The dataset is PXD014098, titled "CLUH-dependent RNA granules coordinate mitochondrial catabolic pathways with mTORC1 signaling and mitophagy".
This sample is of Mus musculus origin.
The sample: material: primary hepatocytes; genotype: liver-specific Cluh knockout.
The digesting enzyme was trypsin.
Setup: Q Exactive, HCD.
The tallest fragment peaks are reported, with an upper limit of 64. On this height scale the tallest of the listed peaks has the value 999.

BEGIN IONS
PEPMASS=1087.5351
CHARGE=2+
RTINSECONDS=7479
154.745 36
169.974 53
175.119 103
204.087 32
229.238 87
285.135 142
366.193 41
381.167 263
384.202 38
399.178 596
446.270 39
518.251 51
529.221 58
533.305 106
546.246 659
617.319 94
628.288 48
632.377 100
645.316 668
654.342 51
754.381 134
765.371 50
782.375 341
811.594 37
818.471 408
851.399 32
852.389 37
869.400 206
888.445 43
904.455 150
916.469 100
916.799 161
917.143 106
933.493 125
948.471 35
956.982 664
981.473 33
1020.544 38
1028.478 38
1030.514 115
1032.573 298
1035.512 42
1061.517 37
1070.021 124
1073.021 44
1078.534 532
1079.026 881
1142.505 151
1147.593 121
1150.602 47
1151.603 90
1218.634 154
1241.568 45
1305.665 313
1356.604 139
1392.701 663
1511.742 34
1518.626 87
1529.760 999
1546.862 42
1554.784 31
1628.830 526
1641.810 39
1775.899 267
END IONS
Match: NFHFVHSSADVDSVVSGTLR
Match confidence: 0.99
Formula: C95H144N28O31
Calculated mass: 2173.0552 Da
Precursor mass error: +0.2 ppm
Intensity explained: 87%
Cleavages seen: 16 of 19
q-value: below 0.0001
Source protein: Delta-1-pyrroline-5-carboxylate dehydrogenase, mitochondrial (Aldh4a1, Q8CHT0)
Observed mass: 2173.056 Da
Peak labels: 175.119 [y1 +R] | 446.270 [y4 +GTL] | 533.305 [y5 +S] | 632.377 [y6 +V] | 818.471 [y8 +SV] | 933.493 [y9 +D] | 1032.573 [y10 +V] | 1147.593 [y11 +D] | 1218.634 [y12 +A] | 1305.665 [y13 +S] | 1392.701 [y14 +S] | 1529.760 [y15 +H] | 1628.830 [y16 +V] | 1775.899 [y17 +F] | 888.445 [y17++] | 956.982 [y18++ +H] | 1030.514 [y19++ +F] | 399.178 [b3 +NFH] | 546.246 [b4 +F] | 645.316 [b5 +V] | 782.375 [b6 +H] | 869.400 [b7 +S] | 1142.505 [b10 +SAD] | 1241.568 [b11 +V] | 1356.604 [b12 +D] | 916.469 [y9-NH3] | 1511.742 [y15-H2O] | 948.471 [y18-NH3++] | 381.167 [b3-H2O] | 529.221 [b4-NH3] | 628.288 [b5-NH3] | 851.399 [b7-H2O] | 852.389 [b7-NH3] | 518.251 [a4] | 617.319 [a5] | 754.381 [a6] | 1078.534 [prec-H2O++] | 1079.026 [prec-NH3++] | 285.135 [FH internal] | 384.202 [HFV internal]